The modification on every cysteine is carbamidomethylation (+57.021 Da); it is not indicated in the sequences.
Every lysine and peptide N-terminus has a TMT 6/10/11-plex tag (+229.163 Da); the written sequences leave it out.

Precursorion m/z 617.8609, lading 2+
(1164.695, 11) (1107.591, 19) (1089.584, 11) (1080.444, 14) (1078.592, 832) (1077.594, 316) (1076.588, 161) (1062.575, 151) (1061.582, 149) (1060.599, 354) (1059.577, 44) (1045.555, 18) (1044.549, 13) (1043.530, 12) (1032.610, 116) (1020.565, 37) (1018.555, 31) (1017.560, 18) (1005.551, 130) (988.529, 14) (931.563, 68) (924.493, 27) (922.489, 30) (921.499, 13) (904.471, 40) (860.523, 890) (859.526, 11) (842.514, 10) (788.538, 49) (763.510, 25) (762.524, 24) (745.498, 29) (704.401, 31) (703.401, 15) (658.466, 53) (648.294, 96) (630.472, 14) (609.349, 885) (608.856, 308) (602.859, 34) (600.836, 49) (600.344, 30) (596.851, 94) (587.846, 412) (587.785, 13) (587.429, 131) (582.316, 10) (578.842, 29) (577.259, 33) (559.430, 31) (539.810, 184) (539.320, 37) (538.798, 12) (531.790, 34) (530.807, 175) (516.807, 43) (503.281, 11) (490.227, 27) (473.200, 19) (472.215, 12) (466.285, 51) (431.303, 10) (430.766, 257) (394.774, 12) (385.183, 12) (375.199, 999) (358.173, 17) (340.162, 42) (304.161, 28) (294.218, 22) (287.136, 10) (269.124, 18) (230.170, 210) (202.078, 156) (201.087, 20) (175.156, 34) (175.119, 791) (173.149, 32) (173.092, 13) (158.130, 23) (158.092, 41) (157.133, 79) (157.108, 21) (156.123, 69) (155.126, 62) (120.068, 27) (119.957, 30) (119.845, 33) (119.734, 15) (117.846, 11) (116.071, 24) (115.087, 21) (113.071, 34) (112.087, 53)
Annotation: 175.119 y1 +R, 304.161 y2 +E, 375.199 y3 +A, 490.227 y4 +D, 577.259 y5 +S, 648.294 y6 +A, 587.429 b1 +K, 658.466 b2 +A, 745.498 b3 +S, 860.523 b4 +D, 430.766 b4^2, 931.563 b5 +A, 466.285 b5^2, 1060.599 b6 +E, 530.807 b6^2, 157.108 y1-H2O, 158.092 y1-NH3, 287.136 y2-NH3, 358.173 y3-NH3, 472.215 y4-H2O, 473.200 y4-NH3, 842.514 b4-H2O, 559.430 a1, 630.472 a2, 1032.610 a6, 608.856 prec-H2O^2, 609.349 prec-NH3^2, 173.092 internal-AE-CO, 201.087 internal-AE, 112.087 imm R-NH3, 230.170 tag ion
First choice: KASDAER
Certainty: confident
Competing matches: none found
Modifications: only the fixed ones
Explained intensity: 59%
Peptide ends: one end was not made by the enzyme
Order taken from the database: none

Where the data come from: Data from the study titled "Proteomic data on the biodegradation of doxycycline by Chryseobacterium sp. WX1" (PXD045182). Sample source (organism): Chryseobacterium sp. P567. Sample details: strain: WX1; material: cells; time: 24 h; medium: doxycycline degradation medium. Proteolysis: trypsin. The instrument in this experiment was Orbitrap Exploris 480; ions were fragmented by HCD.